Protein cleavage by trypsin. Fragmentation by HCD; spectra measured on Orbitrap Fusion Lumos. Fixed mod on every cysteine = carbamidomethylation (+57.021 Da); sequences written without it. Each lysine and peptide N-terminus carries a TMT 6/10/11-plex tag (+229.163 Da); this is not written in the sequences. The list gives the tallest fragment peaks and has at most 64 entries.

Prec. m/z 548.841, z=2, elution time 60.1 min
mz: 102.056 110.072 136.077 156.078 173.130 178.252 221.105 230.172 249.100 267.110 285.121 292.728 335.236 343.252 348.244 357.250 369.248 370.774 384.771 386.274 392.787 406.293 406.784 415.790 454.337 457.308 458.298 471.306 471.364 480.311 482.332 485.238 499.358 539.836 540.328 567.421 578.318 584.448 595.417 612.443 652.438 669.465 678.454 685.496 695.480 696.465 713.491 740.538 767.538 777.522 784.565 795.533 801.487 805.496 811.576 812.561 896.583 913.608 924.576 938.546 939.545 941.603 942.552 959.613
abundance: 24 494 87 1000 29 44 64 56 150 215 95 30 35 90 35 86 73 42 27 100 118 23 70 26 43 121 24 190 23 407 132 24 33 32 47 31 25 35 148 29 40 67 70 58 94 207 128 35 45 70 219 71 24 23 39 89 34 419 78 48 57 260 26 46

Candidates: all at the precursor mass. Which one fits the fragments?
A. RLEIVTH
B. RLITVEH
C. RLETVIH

Option B.

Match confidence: 0.99
Peaks accounted for: 156.078 y1, 110.072 imm H, 913.608 a6, 941.603 b6, 784.565 a5, 267.110 y2-18, 696.465 b4-17, 471.306 b6^2, 595.417 b3-17, 482.332 b2-17, 713.491 b4, 386.274 b1, 285.121 y2, 695.480 b4-18, 812.561 b5, 357.250 b4^2, 924.576 b6-17, 795.533 b5-17, 406.784 b5^2, 685.496 a4, 230.172 cleaved tag, 540.328 p-17^2, 348.244 b4-18^2, 584.448 a3, 499.358 b2, 539.836 p-18^2, 612.443 b3, 102.056 imm E, 485.238 y4, 471.364 a2